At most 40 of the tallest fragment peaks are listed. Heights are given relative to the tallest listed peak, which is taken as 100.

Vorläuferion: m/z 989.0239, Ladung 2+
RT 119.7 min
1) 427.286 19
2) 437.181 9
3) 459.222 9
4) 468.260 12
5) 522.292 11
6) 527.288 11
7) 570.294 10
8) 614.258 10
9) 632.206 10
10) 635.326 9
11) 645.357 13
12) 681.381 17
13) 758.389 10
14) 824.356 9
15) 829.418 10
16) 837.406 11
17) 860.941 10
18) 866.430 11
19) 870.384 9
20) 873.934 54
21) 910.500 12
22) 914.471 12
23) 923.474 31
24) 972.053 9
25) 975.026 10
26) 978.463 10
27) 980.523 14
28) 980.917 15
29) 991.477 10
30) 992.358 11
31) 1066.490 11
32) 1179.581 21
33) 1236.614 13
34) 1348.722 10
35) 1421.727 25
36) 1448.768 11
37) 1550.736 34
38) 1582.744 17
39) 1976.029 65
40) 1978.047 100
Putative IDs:
1. AWRDPDEPVLLEEPVVL | firm
Modifications: none
Chemical formula: C91H141N21O28
Theoretical neutral mass: 1976.0255 Da
Mass error: +3.9 ppm
Matched intensity: 37%
Backbone bonds with an ion: 8 of 16
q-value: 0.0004
From protein: Aldo-keto reductase family 1 member A1 (AKR1A1, P14550)
Organism: Homo sapiens
Observed mass: 1976.033 Da
Cleavage: one end was not made by the enzyme
Stretches of unproven order: A1-D4, P5-E7, P8-V9, L11-E12, P14-V15
Marked peaks: 873.93: b15++, 1550.74: b13, 923.47: b16++, 1421.73: b12, 1179.58: b10, 427.29: y4, 681.38: PVLLEE internal, 980.52: precursor-NH3++, 914.47: b16-H2O++, 1066.49: b9, 1448.77: y13, 870.38: b7

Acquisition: Sample: Homo sapiens. Recorded for this sample: material: esophageal biopsy. Enzyme used for proteolysis: trypsin. Measurements were performed with timsTOF Pro 2 as the instrument.